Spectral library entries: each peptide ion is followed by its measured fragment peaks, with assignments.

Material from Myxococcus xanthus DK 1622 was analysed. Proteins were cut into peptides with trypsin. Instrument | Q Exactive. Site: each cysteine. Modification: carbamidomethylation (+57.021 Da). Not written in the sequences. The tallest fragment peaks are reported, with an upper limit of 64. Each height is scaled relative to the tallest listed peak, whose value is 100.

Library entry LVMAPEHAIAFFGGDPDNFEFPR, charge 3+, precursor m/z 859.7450
- 185.092 4% DP-CO internal
- 185.165 45% a2
- 205.097 5% FG internal
- 213.087 9% DP internal
- 213.160 33% b2
- 255.144 4% y2-NH3
- 262.119 4% NF internal
- 267.149 6% FF-CO internal
- 272.171 24% y2
- 295.145 3% FF internal
- 327.129 6% PDN internal
- 344.200 8% b3
- 364.162 4% PEH internal
- 366.140 5%
- 377.145 13% DNF internal
- 415.238 3% b4
- 419.240 20% y3
- 435.199 8% APEH internal
- 474.197 2% PDNF internal
- 502.729 5% y8-NH3 2+
- 506.239 3%
- 511.241 34% y8 2+
- 548.283 22% y4
- 566.239 3%
- 591.325 3%
- 603.239 3% PDNFE internal
- 619.320 13% PEHAIA internal
- 637.277 9%
- 690.357 4%
- 695.351 12% y5
- 750.364 9%
- 766.387 6%
- 778.390 6% b7
- 809.393 28% y6
- 821.398 13%
- 837.422 3%
- 849.429 14% b8
- 913.451 4%
- 924.420 14% y7
- 935.384 3%
- 962.512 15% b9
- 968.467 7%
- 970.480 3%
- 1004.456 5% y8-NH3
- 1021.473 100% y8
- 1033.550 27% b10
- 1067.537 3%
- 1082.000 2% y19 2+
- 1115.537 3%
- 1136.491 6% y9
- 1142.523 9%
- 1152.629 3% a11
- 1180.619 24% b11
- 1184.028 3%
- 1193.520 11% y10
- 1213.559 4%
- 1250.544 33% y11
- 1327.685 5% b12
- 1344.603 6%
- 1397.614 12% y12
- 1544.678 6% y13
- 1556.754 10% b15
- 1615.717 9% y14
- 1728.803 4% y15
Certainty: confident

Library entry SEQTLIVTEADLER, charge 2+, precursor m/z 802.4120
- 171.076 3%
- 175.119 19% y1
- 185.092 4%
- 189.087 13% a2
- 199.072 3% b2-H2O
- 203.102 3%
- 212.103 18% QT-H2O internal
- 213.087 6%
- 215.139 5% TL internal
- 217.082 20% b2
- 230.113 12% QT internal
- 231.098 14%
- 234.108 4%
- 240.098 3% EQ-H2O internal
- 258.107 4% EQ internal
- 304.161 4% y2
- 312.155 3%
- 325.187 6% QTL-H2O internal
- 327.130 5% b3-H2O
- 328.222 4% TLI internal
- 330.165 10%
- 341.145 4%
- 343.198 4% QTL internal
- 345.140 21% b3
- 383.193 5%
- 395.192 4%
- 401.206 8%
- 410.167 4%
- 413.202 8%
- 417.245 21% y3
- 428.177 31% b4-H2O
- 439.255 4%
- 446.188 20% b4
- 454.227 4%
- 456.281 3% QTLI internal
- 496.239 3%
- 513.268 5%
- 514.252 5%
- 523.252 8%
- 524.241 4%
- 531.279 7% a5
- 532.272 7% y4
- 541.262 27% b5-H2O
- 559.273 14% b5
- 574.331 6%
- 603.310 15% y5
- 654.344 6% b6-H2O
- 672.359 4% b6
- 676.365 3%
- 685.375 4% y12-H2O 2+
- 732.349 14% y6
- 746.374 5%
- 833.399 57% y7
- 847.426 8%
- 914.461 3% y8-H2O
- 932.467 100% y8
- 1033.505 12%
- 1045.552 95% y9
- 1104.541 17%
- 1158.634 28% y10
- 1203.606 5%
- 1259.683 24% y11
- 1274.649 4%
- 1387.746 3% y12
Certainty: confident